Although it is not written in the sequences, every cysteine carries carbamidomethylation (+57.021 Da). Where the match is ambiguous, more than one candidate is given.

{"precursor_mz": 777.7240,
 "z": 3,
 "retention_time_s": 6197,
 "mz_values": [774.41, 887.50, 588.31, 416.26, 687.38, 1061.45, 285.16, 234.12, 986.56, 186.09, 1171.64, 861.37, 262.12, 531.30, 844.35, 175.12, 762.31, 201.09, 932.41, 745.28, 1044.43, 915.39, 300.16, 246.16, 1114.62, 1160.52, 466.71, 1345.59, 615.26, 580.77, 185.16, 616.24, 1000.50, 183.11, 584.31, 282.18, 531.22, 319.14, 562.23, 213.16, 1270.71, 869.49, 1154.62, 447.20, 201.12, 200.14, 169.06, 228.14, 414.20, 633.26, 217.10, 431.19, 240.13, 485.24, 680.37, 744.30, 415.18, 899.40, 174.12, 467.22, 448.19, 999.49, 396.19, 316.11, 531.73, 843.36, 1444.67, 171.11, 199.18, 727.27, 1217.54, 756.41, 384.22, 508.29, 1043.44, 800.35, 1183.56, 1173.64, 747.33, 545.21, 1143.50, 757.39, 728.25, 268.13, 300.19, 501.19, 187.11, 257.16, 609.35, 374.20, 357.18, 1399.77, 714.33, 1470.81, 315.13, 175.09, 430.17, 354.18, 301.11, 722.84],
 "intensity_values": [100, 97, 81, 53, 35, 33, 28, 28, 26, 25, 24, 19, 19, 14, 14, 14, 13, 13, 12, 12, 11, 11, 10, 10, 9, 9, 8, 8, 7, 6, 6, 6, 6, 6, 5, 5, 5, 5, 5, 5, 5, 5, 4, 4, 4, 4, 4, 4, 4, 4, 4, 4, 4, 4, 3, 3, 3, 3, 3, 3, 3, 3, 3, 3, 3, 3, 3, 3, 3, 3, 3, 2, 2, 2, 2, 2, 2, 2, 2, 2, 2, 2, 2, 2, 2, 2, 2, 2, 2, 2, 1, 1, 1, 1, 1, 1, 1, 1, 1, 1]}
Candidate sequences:
1. NFGQDAEVAEVGQVLSVGDGIAR, probability 0.99
Mods: none
Chemical formula: C99H159N29O36
Calculated mass: 2330.1503 Da
Precursor mass error: -0.0 ppm
Explained intensity: 87%
Bond coverage: 19 of 22
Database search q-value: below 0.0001
Protein: ATP synthase subunit alpha (atpA, A1B8N8)
Position in protein: 18-40
Protein's organism: Paracoccus denitrificans
Precursor neutral mass: 2330.150 Da
Residues whose order the peaks leave open: N1-F2, G18-D19, G20-I21
Marked peaks: y1 (175.12); y2 (246.16); y4 (416.26); y6 (588.31); y7 (687.38); y8 (774.41); y9 (887.50); y10 (986.56); y11 (1114.62); y12 (1171.64); y13 (1270.71); b2 (262.12); b3 (319.14); b4 (447.20); b5 (562.23); b6 (633.26); b7 (762.31); b8 (861.37); b9 (932.41); b10 (1061.45); b11 (1160.52); b12 (1217.54); b13 (1345.59); b14 (1444.67); y8-NH3 (757.39); y9-H2O (869.49); y12-NH3 (1154.62); b4-NH3 (430.17); b6-H2O (615.26); b6-NH3 (616.24); b7-H2O (744.30); b7-NH3 (745.28); b8-H2O (843.36); b8-NH3 (844.35); b9-NH3 (915.39); b10-H2O (1043.44); b10-NH3 (1044.43); b11-NH3 (1143.50); a2 (234.12); internal VA (171.11); internal LS-H2O (183.11); internal VL-CO (185.16); internal GQ (186.09); internal SV (187.11); internal QV-CO (200.14); internal AE (201.09); internal LS (201.12); internal VL (213.16); internal QV (228.14); internal VLS-H2O (282.18); internal VGQ (285.16); internal AEV (300.16); internal VLS (300.19); internal GQD (301.11); internal DAE (316.11); internal AEVG (357.18); internal VGQV (384.22); internal EVGQ (414.20); internal DAEV (415.18); internal FGQD (448.19)

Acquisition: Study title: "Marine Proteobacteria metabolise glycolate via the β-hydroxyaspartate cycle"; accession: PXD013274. Organism: Paracoccus denitrificans PD1222. Sample conditions: strain: PD1222; material: cells; time: mid-exponential phase; extract: SDS lysate, tryptic peptides (SP3). Digestion: trypsin. For these measurements the instrument was Q Exactive.